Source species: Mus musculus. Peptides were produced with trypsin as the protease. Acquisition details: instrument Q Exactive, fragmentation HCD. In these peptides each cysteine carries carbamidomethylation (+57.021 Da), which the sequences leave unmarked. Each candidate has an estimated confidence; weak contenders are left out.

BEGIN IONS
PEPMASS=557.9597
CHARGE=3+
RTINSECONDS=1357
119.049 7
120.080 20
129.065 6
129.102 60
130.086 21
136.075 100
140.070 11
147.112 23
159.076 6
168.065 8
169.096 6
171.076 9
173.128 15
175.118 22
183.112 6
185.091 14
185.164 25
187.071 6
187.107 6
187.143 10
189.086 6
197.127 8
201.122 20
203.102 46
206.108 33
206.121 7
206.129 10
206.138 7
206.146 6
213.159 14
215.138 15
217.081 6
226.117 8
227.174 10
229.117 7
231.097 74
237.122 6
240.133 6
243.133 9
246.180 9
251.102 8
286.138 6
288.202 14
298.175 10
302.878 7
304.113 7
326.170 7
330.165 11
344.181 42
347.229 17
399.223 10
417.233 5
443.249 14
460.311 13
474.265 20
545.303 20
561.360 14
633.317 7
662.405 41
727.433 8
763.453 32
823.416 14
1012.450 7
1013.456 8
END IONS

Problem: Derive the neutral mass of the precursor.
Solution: A neutral mass of 1670.857 Da follows from (m/z − 1.00728) × 3.

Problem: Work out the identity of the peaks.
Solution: y1-H2O (129.102), y1-NH3 (130.086), Y immonium (136.075), y1 (147.112), VS-H2O internal (169.096), ST-H2O internal (171.076), TV-CO internal (173.128), TV-H2O internal (183.112), IV-CO internal (185.164), VS internal (187.107), TL-CO internal (187.143), ST internal (189.086), TL-H2O internal (197.127), TV internal (201.122), a2 (203.102), IV internal (213.159), TL internal (215.138), TD internal (217.081), b2 (231.097), EI internal (243.133), y2 (246.180), STD internal (304.113), b3-H2O (326.170), b3 (344.181), y3 (347.229), TTTL internal (417.233), b4 (443.249), y4 (460.311), y5 (561.360), y6 (662.405), y7 (763.453)

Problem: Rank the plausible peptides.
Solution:
  TEIVSTDYTTTLTVK [0.99]